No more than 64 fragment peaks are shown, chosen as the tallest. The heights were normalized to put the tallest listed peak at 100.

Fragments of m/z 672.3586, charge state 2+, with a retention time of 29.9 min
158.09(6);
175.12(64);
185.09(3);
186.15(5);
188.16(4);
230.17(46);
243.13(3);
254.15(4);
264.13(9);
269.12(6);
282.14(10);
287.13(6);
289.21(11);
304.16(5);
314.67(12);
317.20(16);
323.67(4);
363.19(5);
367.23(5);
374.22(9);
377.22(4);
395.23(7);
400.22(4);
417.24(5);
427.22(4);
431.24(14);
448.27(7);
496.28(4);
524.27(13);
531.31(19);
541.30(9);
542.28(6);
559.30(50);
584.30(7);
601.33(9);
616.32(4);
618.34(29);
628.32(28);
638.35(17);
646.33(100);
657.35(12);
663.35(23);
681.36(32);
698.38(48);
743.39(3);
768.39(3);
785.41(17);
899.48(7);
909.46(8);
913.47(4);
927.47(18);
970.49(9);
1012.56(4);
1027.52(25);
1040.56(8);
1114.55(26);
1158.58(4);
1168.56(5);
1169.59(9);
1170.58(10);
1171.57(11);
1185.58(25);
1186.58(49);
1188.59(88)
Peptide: [TMT6plex]-SGGQSPPSLER
Confidence: 99%
Alternatives: none
Elemental formula: C53[13C]4H95N16[15N]O20
Calculated monoisotopic mass: 1342.7044 Da
Precursor error: -1.3 ppm
Intensity explained: 70%
Cleavages seen: 9 of 10
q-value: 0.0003
Source protein: Fatty acid synthase (FASN2, M9PB21)
Protein positions: 1121-1131
Taxon: Drosophila melanogaster
Measured neutral mass: 1342.703 Da
Stretches of unproven order: P7-S8
Fragment ions: [(158.09, "y1-NH3"), (175.12, "y1"), (185.09, "SP internal"), (230.17, "whole tag"), (243.13, "LE internal"), (264.13, "SPP-H2O internal"), (282.14, "SPP internal"), (287.13, "y2-NH3"), (289.21, "a1"), (304.16, "y2"), (317.20, "b1"), (374.22, "b2"), (395.23, "PPSL internal"), (400.22, "y3-NH3"), (417.24, "y3"), (427.22, "PSLE internal"), (431.24, "b3"), (524.27, "PPSLE internal"), (531.31, "a4"), (541.30, "b4-H2O"), (542.28, "b4-NH3"), (559.30, "b4"), (584.30, "y5-NH3"), (601.33, "y5"), (618.34, "a5"), (628.32, "b5-H2O"), (646.33, "b5"), (663.35, "precursor-H2O 2+"), (681.36, "y6-NH3"), (698.38, "y6"), (743.39, "b6"), (768.39, "y7-NH3"), (785.41, "y7"), (899.48, "a8"), (909.46, "b8-H2O"), (913.47, "y8"), (927.47, "b8"), (970.49, "y9"), (1012.56, "a9"), (1027.52, "y10"), (1040.56, "b9"), (1169.59, "b10")]

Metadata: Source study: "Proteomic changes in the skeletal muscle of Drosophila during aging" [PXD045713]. Organism(s): Drosophila melanogaster. Sample conditions: run type: fraction series; strain: w1118; material: thorax (skeletal muscle), male; mixed conditions: age 1 week and 8 weeks; fraction: 3. Proteolysis: trypsin. The fragmentation method was HCD, and the measurements were made on Orbitrap Fusion.